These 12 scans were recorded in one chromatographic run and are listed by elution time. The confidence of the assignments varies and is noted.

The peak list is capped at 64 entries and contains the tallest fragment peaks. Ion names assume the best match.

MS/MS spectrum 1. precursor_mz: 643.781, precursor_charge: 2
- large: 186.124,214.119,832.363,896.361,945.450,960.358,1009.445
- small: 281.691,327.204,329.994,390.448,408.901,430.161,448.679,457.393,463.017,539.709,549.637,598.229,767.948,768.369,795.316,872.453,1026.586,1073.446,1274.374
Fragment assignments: 598.229: y4, 430.161: y6²⁺, 960.358: y7, 1073.446: y8, 214.119: b2, 327.204: b3, 795.316: y6-CH4SO, 896.361: y7-CH4SO, 1009.445: y8-CH4SO, 186.124: a2
Proposed sequence: NVITNM[+15.9949]MM[+31.9898]ER (20%) / NVITNM[+15.9949]M[+31.9898]MER (20%)

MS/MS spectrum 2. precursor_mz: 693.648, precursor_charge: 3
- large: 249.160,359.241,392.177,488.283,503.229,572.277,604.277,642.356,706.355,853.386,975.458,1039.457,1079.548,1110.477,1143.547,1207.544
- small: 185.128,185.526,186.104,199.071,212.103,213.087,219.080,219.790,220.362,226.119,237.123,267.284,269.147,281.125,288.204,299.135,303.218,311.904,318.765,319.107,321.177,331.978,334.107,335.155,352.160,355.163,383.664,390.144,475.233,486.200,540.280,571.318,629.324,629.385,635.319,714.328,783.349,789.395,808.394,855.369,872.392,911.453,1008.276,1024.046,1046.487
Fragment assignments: 288.204: y2, 359.241: y3, 488.283: y4, 853.386: y7, 1039.457: y9, 1207.544: y11, 604.277: y11²⁺, 185.128: b2, 503.229: b5, 714.328: b7, 872.392: b9, 486.200: b5-NH3, 783.349: b8-H2O, 808.394: b9-CH4SO, 855.369: b9-NH3, 475.233: a5, 226.119: internal-PAG, 281.125: internal-PNS-H2O, 299.135: internal-PNS, 319.107: internal-M[+15.9949]GN, 355.163: internal-PAGE, 390.144: internal-AM[+15.9949]GN
Proposed sequence: IAM[+15.9949]GNPNSAPAGEM[+31.9898]AMEAIR (50%) / IAM[+15.9949]GNPNSAPAGEMAM[+31.9898]EAIR (40%)

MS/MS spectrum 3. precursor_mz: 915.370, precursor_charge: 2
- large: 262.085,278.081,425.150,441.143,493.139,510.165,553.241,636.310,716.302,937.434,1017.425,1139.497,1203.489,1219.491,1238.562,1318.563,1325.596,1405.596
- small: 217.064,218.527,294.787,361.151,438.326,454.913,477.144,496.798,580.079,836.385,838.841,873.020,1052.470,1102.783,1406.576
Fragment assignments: 553.241: y5, 716.302: y6, 1017.425: y9, 1219.491: y11, 1318.563: y12, 1405.596: y13, 262.085: b2, 425.150: b3, 361.151: b3-CH4SO, 278.081: internal-GGM[+31.9898], 441.143: internal-YGGM[+31.9898]
Proposed sequence: M[+15.9949]NYSVSDTAEYGGM[+31.9898]TR (40%)

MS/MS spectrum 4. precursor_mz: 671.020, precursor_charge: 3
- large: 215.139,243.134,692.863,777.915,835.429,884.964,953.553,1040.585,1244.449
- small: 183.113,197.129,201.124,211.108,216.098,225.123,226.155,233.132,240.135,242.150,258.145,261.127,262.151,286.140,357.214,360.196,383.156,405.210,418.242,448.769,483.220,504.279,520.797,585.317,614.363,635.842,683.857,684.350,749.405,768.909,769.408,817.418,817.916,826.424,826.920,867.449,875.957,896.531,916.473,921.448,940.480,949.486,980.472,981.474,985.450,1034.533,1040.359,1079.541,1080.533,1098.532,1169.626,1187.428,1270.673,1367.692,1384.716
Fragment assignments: 262.151: y2, 418.242: y4, 614.363: y6, 896.531: y9, 448.769: y9²⁺, 953.553: y10, 1040.585: y11, 520.797: y11²⁺, 1169.626: y12, 585.317: y12²⁺, 1270.673: y13, 635.842: y13²⁺, 1384.716: y14, 692.863: y14²⁺, 749.405: y15²⁺, 777.915: y16²⁺, 835.429: y17²⁺, 884.964: y18²⁺, 949.486: y19²⁺, 243.134: b2, 1367.692: y14-NH3, 683.857: y14-H2O²⁺, 684.350: y14-NH3²⁺, 768.909: y16-H2O²⁺, 769.408: y16-NH3²⁺, 826.424: y17-H2O²⁺, 826.920: y17-NH3²⁺, 875.957: y18-H2O²⁺, 940.480: y19-H2O²⁺, 225.123: b2-H2O, 215.139: a2, 197.129: internal-PV, 216.098: internal-NT, 226.155: internal-PK, 286.140: internal-N[+0.9840]GL
Proposed sequence: IEVN[+0.9840]GLNTESGPKGPVGVSR (99%)

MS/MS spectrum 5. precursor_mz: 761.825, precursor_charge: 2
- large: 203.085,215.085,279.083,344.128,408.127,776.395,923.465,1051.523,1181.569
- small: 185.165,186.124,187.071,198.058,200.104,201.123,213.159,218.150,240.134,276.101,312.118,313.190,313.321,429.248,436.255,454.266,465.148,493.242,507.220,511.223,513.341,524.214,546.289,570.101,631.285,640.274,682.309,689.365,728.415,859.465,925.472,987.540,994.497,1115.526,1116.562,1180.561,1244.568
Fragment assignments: 218.150: y2, 640.274: y5, 1115.526: y10, 1244.568: y11, 279.083: b2, 408.127: b3, 465.148: b4, 201.123: y2-NH3, 215.085: b2-CH4SO, 344.128: b3-CH4SO, 511.223: internal-FSLM[+31.9898]
Proposed sequence: M[+15.9949]MEGAFSLM[+31.9898]QMAK (15%) / M[+15.9949]MEGAFSLMQM[+31.9898]AK (15%) / MM[+15.9949]EGAFSLM[+31.9898]QMAK (10%)

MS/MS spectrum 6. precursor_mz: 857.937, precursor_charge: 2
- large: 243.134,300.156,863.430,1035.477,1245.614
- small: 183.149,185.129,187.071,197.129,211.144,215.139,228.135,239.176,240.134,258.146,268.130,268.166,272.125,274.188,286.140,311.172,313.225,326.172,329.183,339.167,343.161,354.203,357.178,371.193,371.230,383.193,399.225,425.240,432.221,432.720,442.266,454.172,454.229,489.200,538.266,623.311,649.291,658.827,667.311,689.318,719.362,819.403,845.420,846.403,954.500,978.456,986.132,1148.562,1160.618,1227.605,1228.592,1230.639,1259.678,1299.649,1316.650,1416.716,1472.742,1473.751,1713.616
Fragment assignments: 274.188: y2, 538.266: y4, 667.311: y5, 863.430: y7, 978.456: y8, 1035.477: y9, 1148.562: y10, 1245.614: y11, 623.311: y11²⁺, 1316.650: y12, 658.827: y12²⁺, 1472.742: y14, 243.134: b2, 300.156: b3, 399.225: b4, 845.420: y7-H2O, 846.403: y7-NH3, 1227.605: y11-H2O, 1228.592: y11-NH3, 215.139: a2, 371.230: a4, 183.149: internal-PL-CO, 187.071: internal-EG, 197.129: internal-PV, 211.144: internal-PL, 228.135: internal-GVA, 268.130: internal-EGV-H2O, 268.166: internal-VAP, 286.140: internal-EGV, 326.172: internal-PVE, 357.178: internal-EGVA, 383.193: internal-PLGD, 489.200: internal-PVEM[+31.9898], 689.318: internal-PVEM[+31.9898]TV, 1473.751: y14 iso1
Proposed sequence: IEGVAPLGDPVEM[+31.9898]TVR (85%)

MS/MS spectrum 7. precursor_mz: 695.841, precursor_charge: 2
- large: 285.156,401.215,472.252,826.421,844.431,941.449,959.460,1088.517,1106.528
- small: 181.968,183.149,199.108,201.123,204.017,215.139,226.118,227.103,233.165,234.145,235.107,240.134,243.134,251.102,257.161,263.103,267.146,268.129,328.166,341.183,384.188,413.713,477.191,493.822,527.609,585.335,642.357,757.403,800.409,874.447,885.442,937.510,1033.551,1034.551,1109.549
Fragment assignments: 401.215: y3, 472.252: y4, 585.335: y5, 642.357: y6, 844.431: y7, 959.460: y8, 1106.528: y9, 285.156: b3, 384.188: y3-NH3, 826.421: y7-H2O, 413.713: y7-H2O²⁺, 941.449: y8-H2O, 1088.517: y9-H2O, 267.146: b3-H2O, 268.129: b3-NH3, 257.161: a3, 199.108: internal-PE-CO, 227.103: internal-PE, 235.107: internal-FD-CO, 263.103: internal-FD
Proposed sequence: NGLFDW[+15.9949]GIAPER (90%)

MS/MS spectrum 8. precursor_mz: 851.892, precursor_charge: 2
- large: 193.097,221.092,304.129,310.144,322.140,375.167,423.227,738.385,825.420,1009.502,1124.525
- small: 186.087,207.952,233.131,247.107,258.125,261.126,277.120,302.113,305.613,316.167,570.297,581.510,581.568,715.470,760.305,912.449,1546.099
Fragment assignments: 310.144: y2, 423.227: y3, 570.297: y4, 738.385: y6, 825.420: y7, 912.449: y8, 1009.502: y9, 1124.525: y10, 221.092: b2, 322.140: b3, 304.129: b3-H2O, 375.167: b4-H2O, 193.097: a2, 258.125: internal-AW, 277.120: internal-LM[+31.9898], 302.113: internal-WD, 316.167: internal-PAF
Proposed sequence: GYTAWDPSSPAFLM[+31.9898]K (90%)

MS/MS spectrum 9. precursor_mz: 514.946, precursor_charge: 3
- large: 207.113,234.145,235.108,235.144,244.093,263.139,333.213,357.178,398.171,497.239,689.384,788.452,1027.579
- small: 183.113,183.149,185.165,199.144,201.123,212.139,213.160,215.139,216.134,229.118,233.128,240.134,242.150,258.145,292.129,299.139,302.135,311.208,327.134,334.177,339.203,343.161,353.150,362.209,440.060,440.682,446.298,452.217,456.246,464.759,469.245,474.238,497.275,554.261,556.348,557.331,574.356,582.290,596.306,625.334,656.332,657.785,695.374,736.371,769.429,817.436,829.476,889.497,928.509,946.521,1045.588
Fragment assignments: 234.145: y2, 333.213: y3, 446.298: y4, 574.356: y5, 689.384: y6, 788.452: y7, 889.497: y8, 946.521: y9, 1045.588: y10, 235.108: b2, 398.171: b3, 497.239: b4, 596.306: b5, 216.134: y2-H2O, 215.139: y4-NH3²⁺, 556.348: y5-H2O, 557.331: y5-NH3, 928.509: y9-H2O, 464.759: y9-H2O²⁺, 1027.579: y10-H2O, 736.371: b7-H2O, 207.113: a2, 469.245: a4, 183.113: internal-TV-H2O, 185.165: internal-LV-CO, 199.144: internal-VV, 201.123: internal-TV, 213.160: internal-LV, 235.144: internal-YV-CO, 240.134: internal-VGT-H2O, 242.150: internal-QL, 244.093: internal-DQ, 258.145: internal-VGT, 263.139: internal-YV, 299.139: internal-YY-CO, 327.134: internal-YY, 343.161: internal-VDQ, 357.178: internal-DQL, 362.209: internal-YVV, 456.246: internal-VDQL
Proposed sequence: AYYVVGTVDQLVSK at M+1 (99%)

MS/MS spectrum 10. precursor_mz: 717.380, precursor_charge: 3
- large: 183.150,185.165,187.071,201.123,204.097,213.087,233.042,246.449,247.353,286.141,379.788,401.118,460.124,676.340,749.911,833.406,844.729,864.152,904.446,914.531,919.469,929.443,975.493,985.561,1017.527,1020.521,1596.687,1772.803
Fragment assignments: 919.469: y9, 1020.521: y10, 833.406: b7, 904.446: b8, 1017.527: b9
Proposed sequence: KAM[+31.9898]LEDIAILTGGTVISEEK (35%)

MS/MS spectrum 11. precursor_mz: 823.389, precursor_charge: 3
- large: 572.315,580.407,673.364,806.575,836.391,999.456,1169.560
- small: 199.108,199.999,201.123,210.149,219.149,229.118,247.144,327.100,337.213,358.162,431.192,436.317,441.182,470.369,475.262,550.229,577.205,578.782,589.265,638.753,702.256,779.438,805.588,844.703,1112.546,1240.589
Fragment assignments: 475.262: y4, 572.315: y5, 673.364: y6, 836.391: y7, 999.456: y8, 1112.546: y9, 1169.560: y10, 1240.589: y11, 247.144: b2, 589.265: b6-H2O, 219.149: a2, 199.108: internal-PT, 327.100: internal-YM[+31.9898]
Proposed sequence: VFSEGSFPTEFAGIYM[+31.9898]TPAQTR (40%)

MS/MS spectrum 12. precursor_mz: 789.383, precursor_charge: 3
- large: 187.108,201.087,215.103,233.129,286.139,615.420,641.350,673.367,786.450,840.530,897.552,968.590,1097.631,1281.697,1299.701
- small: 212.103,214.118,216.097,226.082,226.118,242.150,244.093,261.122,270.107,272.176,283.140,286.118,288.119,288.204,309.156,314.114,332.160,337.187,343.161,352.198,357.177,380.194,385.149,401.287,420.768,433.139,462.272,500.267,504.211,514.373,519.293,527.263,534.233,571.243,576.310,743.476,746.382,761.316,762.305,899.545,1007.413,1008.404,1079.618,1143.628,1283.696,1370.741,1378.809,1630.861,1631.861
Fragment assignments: 288.204: y2, 401.287: y3, 514.373: y4, 615.420: y5, 743.476: y6, 840.530: y7, 420.768: y7²⁺, 897.552: y8, 968.590: y9, 1097.631: y10, 1299.701: y11, 1370.741: y12, 1630.861: y14, 215.103: b2, 286.139: b3, 1079.618: y10-H2O, 1281.697: y11-H2O, 641.350: y11-H2O²⁺, 187.108: a2, 201.087: internal-AE, 226.118: internal-PQ, 233.129: internal-PY-CO, 261.122: internal-PY, 270.107: internal-AES-H2O, 283.140: internal-GPQ, 288.119: internal-AES, 332.160: internal-PYA, 534.233: internal-PYAW[+15.9949], 1631.861: y14 iso1
Proposed sequence: DVAESSM[+15.9949]PYAW[+15.9949]EAGPQTLLLR (70%)

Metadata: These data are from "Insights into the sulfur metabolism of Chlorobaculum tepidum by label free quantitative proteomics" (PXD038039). The sample was obtained from Chlorobaculum tepidum TLS. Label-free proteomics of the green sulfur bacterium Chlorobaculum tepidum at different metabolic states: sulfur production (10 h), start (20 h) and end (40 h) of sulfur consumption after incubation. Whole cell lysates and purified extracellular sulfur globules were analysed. Recorded for this sample: material: extracellular sulfur globules; time: 40 hours post incubation. Cleavage enzyme: trypsin. Acquired with HCD fragmentation.